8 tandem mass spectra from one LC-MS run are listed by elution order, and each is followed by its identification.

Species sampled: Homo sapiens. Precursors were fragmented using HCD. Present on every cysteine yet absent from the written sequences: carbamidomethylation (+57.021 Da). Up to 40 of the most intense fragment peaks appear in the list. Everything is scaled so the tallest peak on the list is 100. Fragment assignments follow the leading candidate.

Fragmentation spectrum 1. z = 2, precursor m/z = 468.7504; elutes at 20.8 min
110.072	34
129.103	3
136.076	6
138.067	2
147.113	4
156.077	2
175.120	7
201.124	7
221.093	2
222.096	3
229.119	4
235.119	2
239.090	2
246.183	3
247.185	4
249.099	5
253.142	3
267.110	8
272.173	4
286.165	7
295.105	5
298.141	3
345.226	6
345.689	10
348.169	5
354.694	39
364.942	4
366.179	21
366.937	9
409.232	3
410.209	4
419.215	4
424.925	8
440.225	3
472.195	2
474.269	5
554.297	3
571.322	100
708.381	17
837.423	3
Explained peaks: y1 +R 175.12, y3 +VA 345.23, y4 +E 474.27, y5 +P 571.32, y5(2+) 286.17, y6 +H 708.38, y6(2+) 354.69, y7 +E 837.42, y7(2+) 419.22, b2 +VE 229.12, b3 +H 366.18, y5-NH3 554.30, y6-H2O(2+) 345.69, y7-H2O(2+) 410.21, b3-H2O 348.17, a2 201.12, int. HP 235.12, int. EH-H2O 249.10, int. EH 267.11, imm H 110.07
Assignment: VEHPEVAR
Assignment confidence: very high
Competing matches: -
Backbone bonds with an ion: 6 of 7
Taxon: Homo sapiens

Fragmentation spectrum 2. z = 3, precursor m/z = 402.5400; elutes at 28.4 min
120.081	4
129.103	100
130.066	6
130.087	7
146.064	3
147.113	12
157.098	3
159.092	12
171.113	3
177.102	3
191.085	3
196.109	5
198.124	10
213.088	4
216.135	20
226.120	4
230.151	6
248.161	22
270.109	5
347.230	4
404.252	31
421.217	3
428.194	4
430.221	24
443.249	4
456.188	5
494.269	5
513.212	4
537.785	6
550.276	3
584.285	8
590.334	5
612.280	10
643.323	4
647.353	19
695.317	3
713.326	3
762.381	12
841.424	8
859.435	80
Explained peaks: y1 +K 147.11, y2 +T 248.16, y3 +V 347.23, y4 +G 404.25, y5 +W 590.33, y6 +G 647.35, y7 +D 762.38, y8 +P 859.44, y8(2+) 430.22, y9(2+) +K 494.27, y10(2+) +S 537.79, y1-H2O 129.10, y1-NH3 130.09, y2-H2O 230.15, y8-H2O 841.42, y8-H2O(2+) 421.22, a2 191.09, int. GV 157.10, int. SK-H2O 198.12, int. PD 213.09, int. SK 216.14, int. PDG 270.11, int. PDGW 456.19, int. PDGWG 513.21, int. PDGWGV 612.28, imm W 159.09
Assignment: MSKPDGWGVTK
Assignment confidence: very high
Competing matches: -
Backbone bonds with an ion: 10 of 10
Taxon: Homo sapiens

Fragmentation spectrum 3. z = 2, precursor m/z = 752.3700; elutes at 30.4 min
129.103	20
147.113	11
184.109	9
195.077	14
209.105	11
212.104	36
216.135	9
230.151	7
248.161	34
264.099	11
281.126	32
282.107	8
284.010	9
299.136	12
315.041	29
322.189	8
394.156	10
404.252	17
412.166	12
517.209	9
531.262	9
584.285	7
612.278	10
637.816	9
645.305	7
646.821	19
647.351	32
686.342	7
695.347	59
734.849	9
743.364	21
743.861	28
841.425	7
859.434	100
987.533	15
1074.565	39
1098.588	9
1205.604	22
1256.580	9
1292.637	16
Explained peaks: y1 +K 147.11, y2 +T 248.16, y4 +GV 404.25, y6 +GW 647.35, y8 +PD 859.43, y9 +K 987.53, y10 +S 1074.57, y11 +M 1205.60, y12 +S 1292.64, y12(2+) 646.82, y13(2+) +P 695.35, b2 +NP 212.10, b3 +S 299.14, b5 +MS 517.21, b6 +K 645.31, b12 1256.58, y1-H2O 129.10, y2-H2O 230.15, y8-H2O 841.43, y12-H2O(2+) 637.82, y13-H2O(2+) 686.34, b2-NH3 195.08, b3-H2O 281.13, b3-NH3 282.11, b4-H2O 412.17, a2 184.11, parent-H2O(2+) 743.36, parent-NH3(2+) 743.86, int. SK 216.14, int. PSMSK 531.26, int. PDGWGV 612.28
Assignment: NPSMSKPDGWGVTK
Assignment confidence: very high
Competing matches: -
Backbone bonds with an ion: 10 of 13
Taxon: Homo sapiens

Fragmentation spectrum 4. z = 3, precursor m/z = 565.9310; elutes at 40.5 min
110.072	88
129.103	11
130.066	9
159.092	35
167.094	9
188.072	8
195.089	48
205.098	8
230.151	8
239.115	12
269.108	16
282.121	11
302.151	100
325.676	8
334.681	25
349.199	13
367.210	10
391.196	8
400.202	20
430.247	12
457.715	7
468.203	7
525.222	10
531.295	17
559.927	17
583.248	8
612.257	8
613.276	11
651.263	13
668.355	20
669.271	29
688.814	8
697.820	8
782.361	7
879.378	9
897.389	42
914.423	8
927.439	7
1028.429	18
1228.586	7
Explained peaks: y1 +W 205.10, y2 +P 302.15, y3 +K 430.25, y4 +T 531.30, y5 +H 668.36, y5(2+) 334.68, y6(2+) +M 400.20, y7 +D 914.42, y7(2+) 457.72, y11 1228.59, b2 +HG 195.09, b3 +S 282.12, b4 +W 468.20, b5 +G 525.22, b6 +S 612.26, b7 +G 669.27, b8 +L 782.36, b9 +D 897.39, b10 +M 1028.43, b11(2+) +H 583.25, b13(2+) +TK 697.82, y5-H2O(2+) 325.68, y6-H2O(2+) 391.20, b7-H2O 651.26, b9-H2O 879.38, b13-H2O(2+) 688.81, a2 167.09, parent-H2O(3+) 559.93, int. TK 230.15, int. HT 239.12, int. MH 269.11, int. HTK-H2O 349.20, int. HTK 367.21, imm H 110.07, imm W 159.09
Assignment: HGSWGSGLDMHTKPW
Assignment confidence: very high
Competing matches: -
Backbone bonds with an ion: 13 of 14

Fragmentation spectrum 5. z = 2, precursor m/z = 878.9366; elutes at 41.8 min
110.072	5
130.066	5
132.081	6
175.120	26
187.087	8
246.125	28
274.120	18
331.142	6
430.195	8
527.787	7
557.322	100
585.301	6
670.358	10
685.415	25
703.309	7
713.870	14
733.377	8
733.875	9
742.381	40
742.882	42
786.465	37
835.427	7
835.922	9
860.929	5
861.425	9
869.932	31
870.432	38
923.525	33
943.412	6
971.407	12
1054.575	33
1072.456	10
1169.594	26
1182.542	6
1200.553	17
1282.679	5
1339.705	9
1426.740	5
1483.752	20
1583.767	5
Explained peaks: y1 +R 175.12, y4 +PWV 557.32, y5 +K 685.42, y6 +T 786.47, y7 +H 923.53, y8 +M 1054.58, y8(2+) 527.79, y9 +D 1169.59, y9(2+) 585.30, y10 +L 1282.68, y11 +G 1339.71, y11(2+) 670.36, y12 +S 1426.74, y12(2+) 713.87, y13 +G 1483.75, y13(2+) 742.38, y14(2+) +W 835.43, b2 +SW 274.12, b3 +G 331.14, b7 703.31, b9 +MH 971.41, b10 +T 1072.46, b11 +K 1200.55, y13-H2O(2+) 733.38, b11-H2O 1182.54, a2 246.13, a9 943.41, parent-H2O(2+) 869.93, parent-NH3(2+) 870.43, imm H 110.07, y13-H2O(2+) iso1 733.88, y13(2+) iso1 742.88, y14(2+) iso1 835.92
Assignment: SWGSGLDMHTKPWVR
Assignment confidence: very high
Competing matches: -
Backbone bonds with an ion: 12 of 14
Taxon: Homo sapiens

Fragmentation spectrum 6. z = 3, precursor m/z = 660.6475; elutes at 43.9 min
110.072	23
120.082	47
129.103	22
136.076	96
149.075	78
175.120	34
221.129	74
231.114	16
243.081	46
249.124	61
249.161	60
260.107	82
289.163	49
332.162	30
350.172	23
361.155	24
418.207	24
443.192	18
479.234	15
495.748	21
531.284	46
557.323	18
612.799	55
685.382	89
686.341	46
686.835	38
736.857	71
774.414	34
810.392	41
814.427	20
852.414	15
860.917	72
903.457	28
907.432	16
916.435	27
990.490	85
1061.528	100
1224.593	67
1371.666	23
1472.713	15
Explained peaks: y1 +R 175.12, y2 +N 289.16, y3 +E 418.21, y6 +DKL 774.41, y7 +E 903.46, y8 +S 990.49, y8(2+) 495.75, y9 +A 1061.53, y10 +Y 1224.59, y10(2+) 612.80, y11 +F 1371.67, y12 +T 1472.71, y12(2+) 736.86, y13(2+) +F 810.39, y14(2+) +T 860.92, b2 +MQ 260.11, b3 +T 361.16, y15-NH3(2+) 916.44, b2-NH3 243.08, int. TF-CO 221.13, int. TF-H2O 231.11, int. TF 249.12, int. TFT-H2O 332.16, int. TFT 350.17, imm F 120.08, imm Y 136.08
Assignment: MQTFTFYASEDKLENR
Assignment confidence: very high
Competing matches: -
Backbone bonds with an ion: 12 of 15
Taxon: Homo sapiens

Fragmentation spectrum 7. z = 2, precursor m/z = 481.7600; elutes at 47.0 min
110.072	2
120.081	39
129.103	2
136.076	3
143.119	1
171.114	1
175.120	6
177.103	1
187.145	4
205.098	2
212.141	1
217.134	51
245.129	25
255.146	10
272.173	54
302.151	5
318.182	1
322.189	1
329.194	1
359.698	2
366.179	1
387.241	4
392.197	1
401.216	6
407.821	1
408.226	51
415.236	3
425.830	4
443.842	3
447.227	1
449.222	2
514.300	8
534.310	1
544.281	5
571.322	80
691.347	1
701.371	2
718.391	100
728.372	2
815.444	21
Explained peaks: y1 +R 175.12, y2 +P 272.17, y3 +E 401.22, y4 +L 514.30, y5 +G 571.32, y6 +F 718.39, y6(2+) 359.70, y7 +P 815.44, y7(2+) 408.23, b2 +FP 245.13, b3 +F 392.20, b4 +G 449.22, b6 +LE 691.35, y2-NH3 255.15, y6-NH3 701.37, a2 217.13, int. GL-CO 143.12, int. GL 171.11, int. FG-CO 177.10, int. FG 205.10, int. PFG 302.15, int. FGL 318.18, int. PFGL 415.24, int. FGLE 447.23, int. PFGLE 544.28, imm F 120.08
Assignment: FPFGLEPR
Assignment confidence: very high
Competing matches: -
Backbone bonds with an ion: 7 of 7
Taxon: Homo sapiens

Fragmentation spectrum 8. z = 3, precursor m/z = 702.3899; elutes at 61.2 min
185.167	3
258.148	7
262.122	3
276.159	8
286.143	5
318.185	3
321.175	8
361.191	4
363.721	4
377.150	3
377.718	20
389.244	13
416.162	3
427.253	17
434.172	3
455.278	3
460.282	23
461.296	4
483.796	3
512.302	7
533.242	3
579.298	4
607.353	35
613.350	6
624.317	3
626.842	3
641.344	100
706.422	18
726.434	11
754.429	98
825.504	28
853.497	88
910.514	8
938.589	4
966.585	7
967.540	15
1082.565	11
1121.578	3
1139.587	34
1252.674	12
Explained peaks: y2 +EK 276.16, y3 +L 389.24, y4 +A 460.28, y5 +F 607.35, y6 +V 706.42, y8 +GF 910.51, y9 +G 967.54, y10 +D 1082.57, y11 +G 1139.59, b4 455.28, b5 +G 512.30, b6 +E 641.34, b6(2+) 321.18, b7 +I 754.43, b7(2+) 377.72, b8 +V 853.50, b8(2+) 427.25, b9 +I 966.59, b9(2+) 483.80, b13 1252.67, b13(2+) 626.84, y2-H2O 258.15, y11-H2O 1121.58, b6-NH3 624.32, a6 613.35, a7 726.43, a8 825.50, a9 938.59, int. GGF 262.12, int. IGD 286.14, int. VFA 318.19, int. GGFV 361.19, int. DGGF 377.15
Assignment: RLNAGEIVIGDGGFVFALEK
Assignment confidence: very high
Competing matches: -
Backbone bonds with an ion: 15 of 19
Taxon: Homo sapiens